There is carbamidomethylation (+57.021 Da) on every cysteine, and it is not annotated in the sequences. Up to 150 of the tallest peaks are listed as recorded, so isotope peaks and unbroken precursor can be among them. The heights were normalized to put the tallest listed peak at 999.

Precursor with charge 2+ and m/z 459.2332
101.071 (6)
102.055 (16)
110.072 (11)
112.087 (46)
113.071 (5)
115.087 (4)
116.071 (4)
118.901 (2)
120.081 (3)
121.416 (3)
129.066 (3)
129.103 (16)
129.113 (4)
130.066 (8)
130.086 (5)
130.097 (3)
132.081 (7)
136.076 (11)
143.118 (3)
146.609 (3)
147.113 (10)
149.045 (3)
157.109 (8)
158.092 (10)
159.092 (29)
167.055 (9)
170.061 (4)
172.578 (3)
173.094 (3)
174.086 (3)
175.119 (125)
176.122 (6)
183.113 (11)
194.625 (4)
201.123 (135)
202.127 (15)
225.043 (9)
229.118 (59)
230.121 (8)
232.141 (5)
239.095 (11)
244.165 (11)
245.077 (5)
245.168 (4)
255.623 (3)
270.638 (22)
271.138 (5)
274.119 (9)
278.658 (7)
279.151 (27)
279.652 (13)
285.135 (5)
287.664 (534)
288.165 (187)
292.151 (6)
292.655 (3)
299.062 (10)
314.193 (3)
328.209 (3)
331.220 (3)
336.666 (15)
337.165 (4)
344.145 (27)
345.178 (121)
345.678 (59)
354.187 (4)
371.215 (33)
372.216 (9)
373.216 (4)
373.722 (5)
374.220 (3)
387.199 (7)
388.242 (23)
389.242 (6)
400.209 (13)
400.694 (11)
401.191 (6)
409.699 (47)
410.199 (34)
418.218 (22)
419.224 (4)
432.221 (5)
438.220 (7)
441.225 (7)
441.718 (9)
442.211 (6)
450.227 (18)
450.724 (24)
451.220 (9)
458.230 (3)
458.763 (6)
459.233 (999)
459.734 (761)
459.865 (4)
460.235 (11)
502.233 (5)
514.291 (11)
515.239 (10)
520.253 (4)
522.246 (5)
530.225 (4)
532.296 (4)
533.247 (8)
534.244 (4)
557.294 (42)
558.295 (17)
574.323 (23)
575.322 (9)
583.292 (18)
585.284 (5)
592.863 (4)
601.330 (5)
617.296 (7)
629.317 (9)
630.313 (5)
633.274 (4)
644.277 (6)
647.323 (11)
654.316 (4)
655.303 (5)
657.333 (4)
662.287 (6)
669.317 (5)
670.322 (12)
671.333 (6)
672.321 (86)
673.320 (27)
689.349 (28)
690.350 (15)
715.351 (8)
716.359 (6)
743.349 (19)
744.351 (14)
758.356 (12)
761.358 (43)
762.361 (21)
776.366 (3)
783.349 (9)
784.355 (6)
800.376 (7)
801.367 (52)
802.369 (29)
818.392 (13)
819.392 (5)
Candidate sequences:
1. VEDWGRR [0.99]
Molecular formula: C39H60N14O12 | Error: +0.4 ppm
Fragment assignments:
459.233,prec++
459.734,prec++ isotope
287.664,y4++
288.165,y4++ isotope
201.123,a2+
175.119,y1+
345.178,y5++
672.321,y5-NH3+
345.678,y5++ isotope
229.118,b2+
801.367,y6-NH3+
409.699,y6++
112.087,immonium R-NH3
557.294,y4-NH3+
410.199,y6++ isotope
371.215,y3-NH3+
159.092,immonium W
802.369,y6-NH3+ isotope
689.349,y5+
279.151,y4-NH3++
344.145,b3+
673.320,y5-NH3+ isotope
450.724,prec-NH3++
574.323,y4+
388.242,y3+
743.349,b6+
450.227,prec-H2O++
558.295,y4-NH3+ isotope
102.055,immonium E
690.350,y5+ isotope
336.666,y5-NH3++
202.127,a2+ isotope
744.351,b6+ isotope
818.392,y6+
400.209,int. WGR
279.652,y4-NH3++ isotope
400.694,y6-H2O++
460.235,prec++ 2nd isotope
158.092,y1-NH3+
515.239,int. DWGR
372.216,y3-NH3+ isotope
575.322,y4+ isotope
715.351,a6+
157.109,y1-H2O+
230.121,b2+ isotope
800.376,y6-H2O+
176.122,y1+ isotope
389.242,y3+ isotope
716.359,a6+ isotope
245.077,int. ED
502.233,a4+
819.392,y6+ isotope
373.216,y3-NH3+ 2nd isotope
337.165,y5-NH3++ isotope
129.113,immonium R
530.225,b4+
314.193,y2-NH3+
331.220,y2+

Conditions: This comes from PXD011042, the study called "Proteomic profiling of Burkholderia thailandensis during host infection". Species in the dataset: Homo sapiens and Burkholderia thailandensis. Enzyme: trypsin. MS used: Q Exactive.